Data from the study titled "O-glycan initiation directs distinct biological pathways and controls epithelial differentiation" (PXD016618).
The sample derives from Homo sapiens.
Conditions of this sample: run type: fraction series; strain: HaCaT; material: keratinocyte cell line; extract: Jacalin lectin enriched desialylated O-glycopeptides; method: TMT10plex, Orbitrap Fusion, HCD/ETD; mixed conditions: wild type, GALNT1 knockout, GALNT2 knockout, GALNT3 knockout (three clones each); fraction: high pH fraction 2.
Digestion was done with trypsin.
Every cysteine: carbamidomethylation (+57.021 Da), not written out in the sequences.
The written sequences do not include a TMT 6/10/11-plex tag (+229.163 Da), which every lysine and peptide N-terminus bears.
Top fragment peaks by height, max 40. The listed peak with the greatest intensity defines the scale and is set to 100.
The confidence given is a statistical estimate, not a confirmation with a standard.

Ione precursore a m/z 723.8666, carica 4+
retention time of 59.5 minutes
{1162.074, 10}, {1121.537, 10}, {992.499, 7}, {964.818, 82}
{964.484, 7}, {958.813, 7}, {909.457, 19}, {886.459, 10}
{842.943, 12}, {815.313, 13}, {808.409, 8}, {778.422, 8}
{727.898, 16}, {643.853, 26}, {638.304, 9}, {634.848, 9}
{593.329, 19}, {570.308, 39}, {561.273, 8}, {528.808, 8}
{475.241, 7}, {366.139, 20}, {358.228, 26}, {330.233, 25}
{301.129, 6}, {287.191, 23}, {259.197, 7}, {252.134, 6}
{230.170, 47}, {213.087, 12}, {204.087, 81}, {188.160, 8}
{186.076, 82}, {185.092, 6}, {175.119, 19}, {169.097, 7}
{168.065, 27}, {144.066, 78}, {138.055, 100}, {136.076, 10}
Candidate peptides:
#1 GAPN(+0.98)KEETPATESPDTGLYYHR, 99%
Modifications: deamidation on N4
Chemical formula: C121[13C]8H196N30[15N]2O43
Explained intensity: 50%
Bond coverage: 15 of 21
From protein: Nucleobindin-1 (NUCB1, Q02818)
Location: 32-53
Protein's organism: Homo sapiens
Neutral mass: 2891.437 Da
Residues the ladder does not order: P3-N4, K5-E6, P9-A10, P14-D15, G17-L18, Y20-H21
Fragment annotation: immonium Y = 136.076, y1 = 175.119, tag ion = 230.170, a1 = 259.197, b1 = 287.191, a2 = 330.233, b2 = 358.228, y3 = 475.241, b6²⁺ = 528.808, y9²⁺ = 561.273, b4 = 570.308, b7²⁺ = 593.329, b8-H2O²⁺ = 634.848, y4 = 638.304, b8²⁺ = 643.853, b10²⁺ = 727.898, b11²⁺ = 778.422, y6 = 808.409, b12²⁺ = 842.943, b13²⁺ = 886.459, y7 = 909.457, p³⁺ = 964.818, b15²⁺ = 992.499, y9 = 1121.537, y18²⁺ = 1162.074